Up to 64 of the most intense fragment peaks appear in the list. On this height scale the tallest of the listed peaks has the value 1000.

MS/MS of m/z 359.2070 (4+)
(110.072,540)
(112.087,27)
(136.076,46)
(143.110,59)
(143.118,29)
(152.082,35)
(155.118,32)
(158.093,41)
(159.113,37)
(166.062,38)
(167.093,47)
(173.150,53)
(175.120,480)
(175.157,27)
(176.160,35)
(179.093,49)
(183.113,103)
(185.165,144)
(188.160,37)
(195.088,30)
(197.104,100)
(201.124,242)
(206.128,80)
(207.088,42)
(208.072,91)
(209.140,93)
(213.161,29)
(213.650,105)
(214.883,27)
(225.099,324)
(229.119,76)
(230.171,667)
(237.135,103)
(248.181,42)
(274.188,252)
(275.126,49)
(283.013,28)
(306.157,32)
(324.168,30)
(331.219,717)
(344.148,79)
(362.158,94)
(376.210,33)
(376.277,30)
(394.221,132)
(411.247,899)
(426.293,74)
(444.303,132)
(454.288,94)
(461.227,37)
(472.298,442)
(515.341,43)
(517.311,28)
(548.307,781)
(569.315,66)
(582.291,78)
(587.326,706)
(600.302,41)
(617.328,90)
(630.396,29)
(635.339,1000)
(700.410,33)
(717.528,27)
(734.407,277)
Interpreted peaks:
m/z 175.120: y1 +R
m/z 274.188: y2 +V
m/z 411.247: y3 +H
m/z 206.128: y3^2+
m/z 548.307: y4 +H
m/z 635.339: y5 +S
m/z 734.407: y6 +V
m/z 472.298: b2 +[TMT6plex]-EL
m/z 587.326: b3 +D
m/z 700.410: b4 +L
m/z 158.093: y1-17
m/z 394.221: y3-17
m/z 617.328: y5-18
m/z 454.288: b2-18
m/z 569.315: b3-18
m/z 331.219: a1
m/z 444.303: a2
m/z 185.165: int. LV-28
m/z 197.104: int. SH-28
m/z 201.124: int. LD-28
m/z 207.088: int. SH-18
m/z 209.140: int. HV-28
m/z 213.161: int. LV
m/z 225.099: int. SH
m/z 229.119: int. LD
m/z 237.135: int. HV
m/z 275.126: int. HH
m/z 306.157: int. VSH-18
m/z 324.168: int. VSH
m/z 344.148: int. SHH-18
m/z 362.158: int. SHH
m/z 461.227: int. VSHH
m/z 110.072: imm(H)
m/z 112.087: imm(R-17)
m/z 230.171: whole tag
First choice: [TMT6plex]-ELDLVSHHVR
Certainty: 99%
Alternative assignments: none found
Modified residues: a TMT 6/10/11-plex tag on the N-terminus | Elemental formula: C60[13C]4H105N18[15N]O18 | Cleavages seen: 8 of 9 | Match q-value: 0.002 | Species: Homo sapiens | Neutral mass: 1432.799 Da

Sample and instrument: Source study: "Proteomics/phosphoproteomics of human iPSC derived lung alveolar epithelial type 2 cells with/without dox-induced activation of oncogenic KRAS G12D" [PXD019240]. Source species: Homo sapiens. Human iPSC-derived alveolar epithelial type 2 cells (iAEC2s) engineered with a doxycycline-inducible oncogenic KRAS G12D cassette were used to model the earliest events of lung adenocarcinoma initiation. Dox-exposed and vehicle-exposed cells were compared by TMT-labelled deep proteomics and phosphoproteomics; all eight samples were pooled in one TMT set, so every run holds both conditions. The sample: strain: iPSC line with NKX2-1 GFP and SFTPC tdTomato reporters; material: iPSC-derived alveolar epithelial type 2 cells; genotype: doxycycline-inducible KRAS G12D in AAVS1; extract: whole proteome; tmt mix: doxycycline vs vehicle. The digest was prepared with trypsin. The spectra were recorded on Q Exactive HF-X. The peak lists were processed by MaxQuant, which moves fragments of known charge to their 1+ m/z.